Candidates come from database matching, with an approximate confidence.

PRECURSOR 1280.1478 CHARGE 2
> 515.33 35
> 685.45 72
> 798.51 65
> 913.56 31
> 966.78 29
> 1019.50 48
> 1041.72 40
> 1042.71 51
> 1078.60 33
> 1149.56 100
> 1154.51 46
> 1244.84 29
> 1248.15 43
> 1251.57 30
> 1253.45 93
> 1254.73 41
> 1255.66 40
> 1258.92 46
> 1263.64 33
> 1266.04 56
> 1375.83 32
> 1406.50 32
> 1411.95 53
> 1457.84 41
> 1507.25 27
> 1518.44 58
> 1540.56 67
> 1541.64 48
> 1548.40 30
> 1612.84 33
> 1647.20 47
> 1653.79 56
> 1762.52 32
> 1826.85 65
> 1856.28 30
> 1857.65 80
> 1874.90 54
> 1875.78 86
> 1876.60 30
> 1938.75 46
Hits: {"ASLDSM[Oxidation]LGDLEQELQDLGIATVPK": "90%"}
Formula: C109H183N27O41S; Monoisotopic mass: 2558.2785 Da; Error: +1.0 ppm; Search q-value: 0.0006; Protein: Leupaxin (Lpxn, Q99N69)
Peaks accounted for: y5+ at 515.33, y7+ at 685.45, y8+ at 798.51, y9+ at 913.56, y10+ at 1041.72, y11+ at 1154.51, y13+ at 1411.95, y14+ at 1540.56, y15+ at 1653.79, y23++ at 1244.84, b10+ at 1019.50, b17+ at 1874.90, y14+ M+1 at 1541.64

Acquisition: Derived from Mus musculus. Digestion was done with trypsin. For these measurements the instrument was LTQ Orbitrap. Fragments were measured at unit resolution, so match them within 0.5 m/z.